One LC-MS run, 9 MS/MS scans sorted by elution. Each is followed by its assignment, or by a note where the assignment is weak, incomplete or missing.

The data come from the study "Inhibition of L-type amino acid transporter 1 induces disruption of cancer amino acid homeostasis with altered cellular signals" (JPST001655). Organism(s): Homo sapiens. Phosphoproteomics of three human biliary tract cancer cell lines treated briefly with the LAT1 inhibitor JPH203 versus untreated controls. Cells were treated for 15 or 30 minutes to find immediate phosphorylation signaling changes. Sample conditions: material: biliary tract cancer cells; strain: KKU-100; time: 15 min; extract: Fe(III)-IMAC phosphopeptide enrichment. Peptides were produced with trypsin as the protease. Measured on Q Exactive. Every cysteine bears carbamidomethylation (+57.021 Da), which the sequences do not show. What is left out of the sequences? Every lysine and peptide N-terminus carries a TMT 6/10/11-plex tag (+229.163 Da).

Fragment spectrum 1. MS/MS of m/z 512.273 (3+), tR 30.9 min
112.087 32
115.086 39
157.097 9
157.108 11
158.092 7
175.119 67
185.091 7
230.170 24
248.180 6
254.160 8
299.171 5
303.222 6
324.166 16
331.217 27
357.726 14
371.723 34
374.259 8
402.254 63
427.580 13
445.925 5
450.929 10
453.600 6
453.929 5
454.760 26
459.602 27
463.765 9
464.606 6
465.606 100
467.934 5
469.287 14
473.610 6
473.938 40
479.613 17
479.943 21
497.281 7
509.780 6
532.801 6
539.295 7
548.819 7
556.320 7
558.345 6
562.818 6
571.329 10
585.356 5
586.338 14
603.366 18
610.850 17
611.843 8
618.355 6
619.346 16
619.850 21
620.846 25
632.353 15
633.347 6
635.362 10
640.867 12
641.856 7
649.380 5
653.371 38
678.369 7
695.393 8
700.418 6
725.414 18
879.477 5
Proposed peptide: no peptide assigned

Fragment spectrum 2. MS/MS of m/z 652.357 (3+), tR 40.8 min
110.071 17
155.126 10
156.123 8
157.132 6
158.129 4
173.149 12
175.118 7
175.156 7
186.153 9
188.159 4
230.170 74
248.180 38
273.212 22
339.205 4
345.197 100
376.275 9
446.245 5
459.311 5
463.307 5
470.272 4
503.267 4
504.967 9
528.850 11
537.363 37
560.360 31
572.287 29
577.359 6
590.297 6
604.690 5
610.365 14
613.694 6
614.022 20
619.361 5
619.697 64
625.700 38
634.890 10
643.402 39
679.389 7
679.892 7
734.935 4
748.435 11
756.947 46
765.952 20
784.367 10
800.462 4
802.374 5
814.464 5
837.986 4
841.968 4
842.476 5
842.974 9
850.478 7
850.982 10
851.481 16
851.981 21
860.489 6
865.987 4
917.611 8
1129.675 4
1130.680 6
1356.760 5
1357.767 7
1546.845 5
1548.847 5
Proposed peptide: unidentified

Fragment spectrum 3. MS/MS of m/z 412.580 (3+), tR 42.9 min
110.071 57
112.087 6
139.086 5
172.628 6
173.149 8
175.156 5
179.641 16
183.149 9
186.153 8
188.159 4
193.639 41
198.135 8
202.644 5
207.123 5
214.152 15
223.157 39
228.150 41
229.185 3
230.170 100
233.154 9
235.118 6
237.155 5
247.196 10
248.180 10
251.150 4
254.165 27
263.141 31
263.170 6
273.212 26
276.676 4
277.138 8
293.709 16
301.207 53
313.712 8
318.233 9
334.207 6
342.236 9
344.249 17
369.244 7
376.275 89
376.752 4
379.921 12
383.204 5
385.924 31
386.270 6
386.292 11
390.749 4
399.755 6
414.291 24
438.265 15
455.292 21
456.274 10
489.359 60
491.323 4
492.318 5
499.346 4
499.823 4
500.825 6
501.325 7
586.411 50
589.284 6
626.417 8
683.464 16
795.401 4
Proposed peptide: M(ox)AAMPLK
Posterior probability: 20%
Lower-ranked matches: MAAM(ox)PLK (confidence 10%)
Too few site-determining ions to place the modification firmly.
Fragment assignments, assuming the first:
110.071 57 unknown
112.087 6 unknown
139.086 5 unknown
172.628 6 unknown
173.149 8 unknown
175.156 5 unknown
179.641 16 unknown
183.149 9 unknown
186.153 8 unknown
188.159 4 unknown
193.639 41 unknown
198.135 8 unknown
202.644 5 unknown
207.123 5 unknown
214.152 15 unknown
223.157 39 unknown
228.150 41 unknown
229.185 3 unknown
230.170 100 tag ion
233.154 9 unknown
235.118 6 unknown
237.155 5 unknown
247.196 10 unknown
248.180 10 unknown
251.150 4 unknown
254.165 27 unknown
263.141 31 unknown
263.170 6 unknown
273.212 26 unknown
276.676 4 unknown
277.138 8 unknown
293.709 16 y3²⁺
301.207 53 unknown
313.712 8 unknown
318.233 9 unknown
334.207 6 unknown
342.236 9 unknown
344.249 17 unknown
369.244 7 unknown
376.275 89 y1
376.752 4 unknown
379.921 12 unknown
383.204 5 unknown
385.924 31 unknown
386.270 6 unknown
386.292 11 unknown
390.749 4 unknown
399.755 6 unknown
414.291 24 unknown
438.265 15 unknown
455.292 21 unknown
456.274 10 unknown
489.359 60 y2
491.323 4 unknown
492.318 5 unknown
499.346 4 unknown
499.823 4 unknown
500.825 6 unknown
501.325 7 unknown
586.411 50 y3
589.284 6 unknown
626.417 8 unknown
683.464 16 unknown
795.401 4 unknown

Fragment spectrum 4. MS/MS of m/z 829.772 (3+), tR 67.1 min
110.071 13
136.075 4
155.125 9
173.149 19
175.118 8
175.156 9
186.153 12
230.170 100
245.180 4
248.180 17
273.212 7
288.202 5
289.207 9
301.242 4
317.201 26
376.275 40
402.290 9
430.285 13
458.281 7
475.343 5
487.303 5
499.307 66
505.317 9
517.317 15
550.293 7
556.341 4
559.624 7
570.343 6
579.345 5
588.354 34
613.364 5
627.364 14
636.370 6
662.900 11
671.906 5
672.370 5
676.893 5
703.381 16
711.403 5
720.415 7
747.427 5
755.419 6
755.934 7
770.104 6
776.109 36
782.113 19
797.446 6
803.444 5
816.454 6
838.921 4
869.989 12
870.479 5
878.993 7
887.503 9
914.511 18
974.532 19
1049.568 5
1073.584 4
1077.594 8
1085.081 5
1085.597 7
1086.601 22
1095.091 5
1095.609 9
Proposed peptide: no peptide assigned

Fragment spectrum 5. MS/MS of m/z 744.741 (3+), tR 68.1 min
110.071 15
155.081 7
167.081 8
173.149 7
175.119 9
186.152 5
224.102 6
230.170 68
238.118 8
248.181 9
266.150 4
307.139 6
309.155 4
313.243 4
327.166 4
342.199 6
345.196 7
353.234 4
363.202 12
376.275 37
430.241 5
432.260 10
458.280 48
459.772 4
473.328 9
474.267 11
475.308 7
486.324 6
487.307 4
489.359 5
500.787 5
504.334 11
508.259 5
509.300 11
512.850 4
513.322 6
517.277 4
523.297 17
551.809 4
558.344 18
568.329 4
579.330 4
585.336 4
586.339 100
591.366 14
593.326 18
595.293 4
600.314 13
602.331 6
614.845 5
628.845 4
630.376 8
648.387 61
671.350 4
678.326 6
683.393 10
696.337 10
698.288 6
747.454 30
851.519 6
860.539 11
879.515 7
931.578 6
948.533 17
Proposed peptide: none found

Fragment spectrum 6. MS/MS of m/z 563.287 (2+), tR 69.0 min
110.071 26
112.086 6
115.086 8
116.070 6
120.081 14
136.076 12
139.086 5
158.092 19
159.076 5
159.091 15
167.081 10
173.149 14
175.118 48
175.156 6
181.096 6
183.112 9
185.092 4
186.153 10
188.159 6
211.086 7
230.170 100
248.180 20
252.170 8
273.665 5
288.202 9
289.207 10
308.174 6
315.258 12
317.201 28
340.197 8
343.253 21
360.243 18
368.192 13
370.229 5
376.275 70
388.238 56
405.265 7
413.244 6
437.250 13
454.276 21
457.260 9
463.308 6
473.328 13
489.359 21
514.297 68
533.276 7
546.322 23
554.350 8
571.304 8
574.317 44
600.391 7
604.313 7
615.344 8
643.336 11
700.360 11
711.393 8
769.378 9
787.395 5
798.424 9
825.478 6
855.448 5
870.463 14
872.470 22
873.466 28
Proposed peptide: SAWPS(ph)LR
Posterior probability: 50%
Fragment assignments:
110.071 26 unknown
112.086 6 imm. R-NH3
115.086 8 unknown
116.070 6 unknown
120.081 14 unknown
136.076 12 unknown
139.086 5 unknown
158.092 19 y1-NH3
159.076 5 unknown
159.091 15 imm. W
167.081 10 unknown
173.149 14 unknown
175.118 48 y1
175.156 6 unknown
181.096 6 unknown
183.112 9 unknown
185.092 4 unknown
186.153 10 unknown
188.159 6 unknown
211.086 7 unknown
230.170 100 tag ion
248.180 20 unknown
252.170 8 unknown
273.665 5 unknown
288.202 9 y2
289.207 10 a1
308.174 6 unknown
315.258 12 unknown
317.201 28 b1
340.197 8 unknown
343.253 21 unknown
360.243 18 a2
368.192 13 unknown
370.229 5 b2-H2O
376.275 70 unknown
388.238 56 b2
405.265 7 unknown
413.244 6 unknown
437.250 13 unknown
454.276 21 y4-H3PO4
457.260 9 unknown
463.308 6 unknown
473.328 13 unknown
489.359 21 unknown
514.297 68 precursor-H3PO4²⁺
533.276 7 unknown
546.322 23 a3
554.350 8 unknown
571.304 8 unknown
574.317 44 b3
600.391 7 unknown
604.313 7 unknown
615.344 8 unknown
643.336 11 unknown
700.360 11 unknown
711.393 8 y6-H3PO4
769.378 9 unknown
787.395 5 unknown
798.424 9 unknown
825.478 6 unknown
855.448 5 unknown
870.463 14 unknown
872.470 22 unknown
873.466 28 unknown

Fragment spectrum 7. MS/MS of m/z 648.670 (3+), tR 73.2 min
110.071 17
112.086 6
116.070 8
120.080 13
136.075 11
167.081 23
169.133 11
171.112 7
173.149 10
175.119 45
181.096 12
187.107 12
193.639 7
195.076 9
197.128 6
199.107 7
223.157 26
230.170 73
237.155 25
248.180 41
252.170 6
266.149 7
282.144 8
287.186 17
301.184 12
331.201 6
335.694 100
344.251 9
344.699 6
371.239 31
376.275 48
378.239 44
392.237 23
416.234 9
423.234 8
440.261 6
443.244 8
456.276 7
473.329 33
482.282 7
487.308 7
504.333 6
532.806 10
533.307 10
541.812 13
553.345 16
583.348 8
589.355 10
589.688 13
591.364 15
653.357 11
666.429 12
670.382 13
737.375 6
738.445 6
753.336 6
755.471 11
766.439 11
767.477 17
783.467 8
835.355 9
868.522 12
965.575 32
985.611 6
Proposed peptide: RSQS(ph)LPTTLLS(ph)PVR
Posterior probability: 55%
Fragment assignments:
110.071 17 unknown
112.086 6 imm. R-NH3
116.070 8 unknown
120.080 13 unknown
136.075 11 unknown
167.081 23 unknown
169.133 11 unknown
171.112 7 unknown
173.149 10 unknown
175.119 45 y1
181.096 12 unknown
187.107 12 unknown
193.639 7 b1²⁺
195.076 9 unknown
197.128 6 unknown
199.107 7 unknown
223.157 26 unknown
230.170 73 tag ion
237.155 25 b2²⁺
248.180 41 unknown
252.170 6 unknown
266.149 7 unknown
282.144 8 unknown
287.186 17 unknown
301.184 12 b3²⁺
331.201 6 unknown
335.694 100 b4-H3PO4²⁺
344.251 9 unknown
344.699 6 unknown
371.239 31 y3
376.275 48 unknown
378.239 44 unknown
392.237 23 b5-H3PO4²⁺
416.234 9 unknown
423.234 8 unknown
440.261 6 y4-H3PO4
443.244 8 unknown
456.276 7 b2-NH3
473.329 33 unknown
482.282 7 unknown
487.308 7 unknown
504.333 6 unknown
532.806 10 unknown
533.307 10 unknown
541.812 13 b8-H3PO4²⁺
553.345 16 y5-H3PO4
583.348 8 b3-H2O
589.355 10 unknown
589.688 13 unknown
591.364 15 unknown
653.357 11 unknown
666.429 12 y6-H3PO4
670.382 13 b4-H3PO4
737.375 6 unknown
738.445 6 unknown
753.336 6 unknown
755.471 11 unknown
766.439 11 unknown
767.477 17 y7-H3PO4
783.467 8 b5-H3PO4
835.355 9 unknown
868.522 12 y8-H3PO4
965.575 32 y9-H3PO4
985.611 6 unknown

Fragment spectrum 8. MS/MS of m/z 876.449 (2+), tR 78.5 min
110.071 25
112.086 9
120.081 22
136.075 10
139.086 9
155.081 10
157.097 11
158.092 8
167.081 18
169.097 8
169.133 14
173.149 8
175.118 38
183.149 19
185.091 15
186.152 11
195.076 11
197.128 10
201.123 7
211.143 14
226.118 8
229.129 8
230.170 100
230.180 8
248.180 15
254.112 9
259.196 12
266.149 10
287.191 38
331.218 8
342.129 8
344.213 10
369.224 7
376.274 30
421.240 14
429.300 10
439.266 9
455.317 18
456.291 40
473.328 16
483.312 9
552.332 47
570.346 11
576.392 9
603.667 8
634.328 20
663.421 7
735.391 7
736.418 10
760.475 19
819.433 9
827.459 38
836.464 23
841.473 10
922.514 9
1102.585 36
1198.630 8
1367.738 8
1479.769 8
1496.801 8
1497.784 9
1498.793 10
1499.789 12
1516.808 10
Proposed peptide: no confident match

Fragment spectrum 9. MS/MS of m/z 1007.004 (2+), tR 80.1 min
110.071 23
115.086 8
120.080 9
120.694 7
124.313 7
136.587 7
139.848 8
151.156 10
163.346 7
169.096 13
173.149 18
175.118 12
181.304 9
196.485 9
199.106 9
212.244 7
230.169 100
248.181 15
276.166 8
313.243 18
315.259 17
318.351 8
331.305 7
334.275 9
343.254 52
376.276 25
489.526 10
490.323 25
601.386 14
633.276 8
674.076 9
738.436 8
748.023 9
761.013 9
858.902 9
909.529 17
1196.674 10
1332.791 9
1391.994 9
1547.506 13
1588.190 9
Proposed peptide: unidentified